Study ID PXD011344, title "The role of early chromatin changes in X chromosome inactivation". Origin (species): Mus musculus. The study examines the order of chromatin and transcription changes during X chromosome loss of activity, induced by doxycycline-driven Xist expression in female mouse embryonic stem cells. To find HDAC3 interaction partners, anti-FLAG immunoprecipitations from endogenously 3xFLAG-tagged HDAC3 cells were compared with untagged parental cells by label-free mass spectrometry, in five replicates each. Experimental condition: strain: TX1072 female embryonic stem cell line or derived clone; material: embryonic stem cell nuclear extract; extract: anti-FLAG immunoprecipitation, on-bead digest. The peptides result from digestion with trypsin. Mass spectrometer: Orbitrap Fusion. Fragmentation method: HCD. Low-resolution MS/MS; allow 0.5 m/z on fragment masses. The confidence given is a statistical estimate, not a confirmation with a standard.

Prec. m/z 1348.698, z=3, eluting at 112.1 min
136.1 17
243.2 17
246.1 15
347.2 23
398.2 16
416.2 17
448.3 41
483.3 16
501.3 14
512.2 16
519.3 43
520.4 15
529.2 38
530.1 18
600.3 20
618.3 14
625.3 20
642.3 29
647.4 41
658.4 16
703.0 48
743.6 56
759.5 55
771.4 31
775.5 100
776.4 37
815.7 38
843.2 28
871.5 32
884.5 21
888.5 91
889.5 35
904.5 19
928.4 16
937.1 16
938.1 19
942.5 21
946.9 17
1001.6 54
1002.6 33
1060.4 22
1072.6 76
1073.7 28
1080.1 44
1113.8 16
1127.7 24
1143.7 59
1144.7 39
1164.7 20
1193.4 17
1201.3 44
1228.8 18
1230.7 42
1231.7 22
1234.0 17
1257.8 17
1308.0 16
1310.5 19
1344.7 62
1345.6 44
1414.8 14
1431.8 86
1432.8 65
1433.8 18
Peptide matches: {"TGVACSVSQAQKDELILEGNDIELVSNSAALIQQATTVK": 0.98}
PTMs: none | Molecular formula: C171H291N47O63S | Cleavages seen: 21 of 38 | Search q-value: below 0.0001 | Precursor neutral mass: 4043.072 Da | Order taken from the database: T1-V7, S8-A10, Q11-E14, I16-E18, G19-D21, I22-E23, V38-K39
Labelled peaks: 246.1 -> y2 | 347.2 -> y3 | 448.3 -> y4 | 519.3 -> y5 | 520.4 -> y5 isotope | 600.3 -> b7-H2O | 618.3 -> b7 | 647.4 -> y6 | 703.0 -> b14^2+ | 759.5 -> b15^2+ | 775.5 -> y7 | 776.4 -> y7 isotope | 871.5 -> y8-NH3 | 888.5 -> y8 | 889.5 -> y8 isotope | 904.5 -> b10 | 937.1 -> b18^2+ | 1001.6 -> y9 | 1002.6 -> y9 isotope | 1072.6 -> y10 | 1073.7 -> y10 isotope | 1080.1 -> b21^2+ | 1127.7 -> b22-H2O^2+ | 1143.7 -> y11 | 1144.7 -> y11 isotope | 1201.3 -> b23^2+ | 1230.7 -> y12 | 1231.7 -> y12 isotope | 1257.8 -> b24^2+ | 1344.7 -> y13 | 1345.6 -> y13 isotope | 1414.8 -> y14-NH3 | 1431.8 -> y14 | 1432.8 -> y14 isotope